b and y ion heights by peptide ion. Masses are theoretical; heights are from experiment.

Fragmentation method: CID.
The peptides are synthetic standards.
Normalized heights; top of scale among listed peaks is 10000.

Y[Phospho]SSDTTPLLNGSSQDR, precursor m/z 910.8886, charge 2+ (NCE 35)
331.069: I = 200 = b2
418.101: I = 300 = b3
505.237: I = 600 = y4
533.128: I = 200 = b4
592.269: I = 400 = y5
634.176: I = 800 = b5
644.828: I = 300 = y12²⁺
649.290: I = 2200 = y6
702.342: I = 500 = y13²⁺
735.223: I = 1500 = b6
745.858: I = 900 = y14²⁺
763.333: I = 3701 = y7
789.374: I = 200 = y15²⁺
832.276: I = 200 = b7
876.417: I = 2000 = y8
945.360: I = 400 = b8
989.501: I = 300 = y9
1058.444: I = 1100 = b9
1086.554: I = 10000 = y10
1172.487: I = 800 = b10
1187.601: I = 1500 = y11
1229.509: I = 200 = b11
1288.649: I = 700 = y12
1316.541: I = 300 = b12
1403.573: I = 200 = b13
1531.631: I = 100 = b14
1646.658: I = 200 = b15

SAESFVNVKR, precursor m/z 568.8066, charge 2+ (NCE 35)
175.119: I = 1200 = y1
288.119: I = 1300 = b3
303.214: I = 1899 = y2
308.200: I = 400 = y5²⁺
375.151: I = 1300 = b4
381.735: I = 700 = y6²⁺
402.282: I = 1400 = y3
425.251: I = 5801 = y7²⁺
489.772: I = 10000 = y8²⁺
516.325: I = 8101 = y4
522.219: I = 1300 = b5
525.291: I = 2400 = y9²⁺
615.394: I = 9600 = y5
621.288: I = 600 = b6
735.331: I = 300 = b7
762.462: I = 5898 = y6
834.399: I = 1000 = b8
849.494: I = 7798 = y7
962.494: I = 300 = b9
978.537: I = 2700 = y8

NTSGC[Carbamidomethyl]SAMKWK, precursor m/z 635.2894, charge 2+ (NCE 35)
216.098: I = 1500 = b2
303.130: I = 100 = b3
333.192: I = 3301 = y2
360.151: I = 200 = b4
455.717: I = 200 = y7²⁺
461.287: I = 1600 = y3
484.228: I = 1100 = y8²⁺
520.182: I = 300 = b5
527.744: I = 10000 = y9²⁺
562.237: I = 600 = b10²⁺
578.268: I = 5801 = y10²⁺
592.328: I = 1600 = y4
607.214: I = 800 = b6
663.365: I = 1100 = y5
678.251: I = 400 = b7
750.397: I = 2400 = y6
809.292: I = 600 = b8
910.427: I = 1400 = y7
937.387: I = 1100 = b9
967.449: I = 4700 = y8
1054.481: I = 6201 = y9
1123.466: I = 2400 = b10

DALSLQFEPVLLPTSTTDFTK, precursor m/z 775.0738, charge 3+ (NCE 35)
248.160: I = 488 = y2
300.155: I = 2196 = b3
356.679: I = 244 = y6²⁺
387.187: I = 732 = b4
395.229: I = 732 = y3
400.195: I = 244 = y7²⁺
450.719: I = 488 = y8²⁺
499.245: I = 7318 = y9²⁺
500.271: I = 1708 = b5
510.256: I = 488 = y4
555.787: I = 1463 = y10²⁺
611.304: I = 1220 = y5
612.330: I = 1463 = y11²⁺
628.330: I = 488 = b6
661.864: I = 2927 = y12²⁺
710.390: I = 1463 = y13²⁺
712.351: I = 1220 = y6
799.383: I = 732 = y7
848.446: I = 5610 = y15²⁺
900.431: I = 976 = y8
904.441: I = 3172 = b8
912.475: I = 9026 = y16²⁺
969.017: I = 6831 = y17²⁺
997.484: I = 10000 = y9
1012.533: I = 9513 = y18²⁺
1069.075: I = 2927 = y19²⁺
1100.562: I = 732 = b10
1104.594: I = 244 = y20²⁺
1110.568: I = 1463 = y10
1213.646: I = 976 = b11
1223.652: I = 488 = y11
1326.730: I = 732 = b12

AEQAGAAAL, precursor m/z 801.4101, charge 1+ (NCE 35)
329.146: I = 100 = b3
400.183: I = 400 = b4
402.235: I = 100 = y5
457.204: I = 200 = b5
473.272: I = 300 = y6
528.241: I = 1801 = b6
599.278: I = 4800 = b7
601.330: I = 600 = y7
670.315: I = 10000 = b8

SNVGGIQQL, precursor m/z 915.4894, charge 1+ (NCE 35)
301.151: I = 200 = b3
358.172: I = 200 = b4
388.219: I = 1801 = y3
415.194: I = 500 = b5
501.303: I = 700 = y4
528.278: I = 1500 = b6
558.325: I = 400 = y5
615.346: I = 2300 = y6
656.336: I = 4299 = b7
714.414: I = 4600 = y7
784.395: I = 10000 = b8
828.457: I = 400 = y8

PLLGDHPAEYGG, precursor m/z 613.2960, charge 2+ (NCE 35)
211.144: I = 2200 = b2
296.124: I = 2200 = y3
324.228: I = 1000 = b3
381.250: I = 200 = b4
401.216: I = 600 = b8²⁺
423.175: I = 100 = y8²⁺
425.167: I = 400 = y4
451.686: I = 500 = y9²⁺
465.738: I = 5000 = b9²⁺
496.277: I = 1700 = b5
508.228: I = 400 = y10²⁺
547.269: I = 10000 = b10²⁺
564.770: I = 200 = y11²⁺
575.780: I = 4800 = b11²⁺
593.257: I = 5898 = y6
633.336: I = 5498 = b6
730.315: I = 1500 = y7
801.425: I = 2200 = b8
845.342: I = 600 = y8
902.364: I = 4399 = y9
930.468: I = 7300 = b9
1015.448: I = 8101 = y10
1093.531: I = 1100 = b10
1128.532: I = 800 = y11

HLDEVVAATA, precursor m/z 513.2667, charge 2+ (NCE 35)
191.103: I = 600 = y2
262.140: I = 200 = y3
333.177: I = 300 = y4
382.701: I = 800 = b7²⁺
418.219: I = 1600 = b8²⁺
432.245: I = 200 = y5
468.743: I = 10000 = b9²⁺
495.220: I = 4399 = b4
594.288: I = 300 = b5
660.356: I = 100 = y7
693.357: I = 900 = b6
764.394: I = 700 = b7
835.431: I = 2400 = b8

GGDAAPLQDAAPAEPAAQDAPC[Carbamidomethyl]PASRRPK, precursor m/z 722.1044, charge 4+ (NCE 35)
372.151: I = 2174 = b5
541.279: I = 4783 = y15³⁺
570.309: I = 435 = y10²⁺
627.822: I = 435 = y11²⁺
640.323: I = 10000 = y18³⁺
664.002: I = 870 = y19³⁺
762.889: I = 435 = y14²⁺
768.710: I = 870 = y22³⁺
811.490: I = 2610 = y7
862.435: I = 7827 = y25³⁺
875.936: I = 870 = y16²⁺
886.114: I = 1305 = y26³⁺
896.411: I = 870 = b10
911.455: I = 435 = y17²⁺
959.981: I = 5654 = y18²⁺
967.448: I = 2174 = b11
995.500: I = 435 = y19²⁺
1264.580: I = 870 = b14

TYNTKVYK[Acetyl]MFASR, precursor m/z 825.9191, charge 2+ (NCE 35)
262.151: I = 200 = y2
265.118: I = 400 = b2
333.188: I = 400 = y3
379.161: I = 300 = b3
435.721: I = 100 = b7²⁺
480.209: I = 1899 = b4
586.294: I = 800 = b9²⁺
608.304: I = 600 = b5
611.297: I = 1899 = y5
636.842: I = 1100 = y10²⁺
693.864: I = 3301 = y11²⁺
695.347: I = 200 = b11²⁺
707.372: I = 2400 = b6
775.395: I = 600 = y12²⁺
781.403: I = 2700 = y6
870.436: I = 700 = b7
944.466: I = 9600 = y7
1040.541: I = 700 = b8
1043.534: I = 10000 = y8
1171.582: I = 3101 = b9
1272.677: I = 1200 = y10
1318.650: I = 500 = b10
1386.720: I = 600 = y11
1389.687: I = 400 = b11
1476.719: I = 300 = b12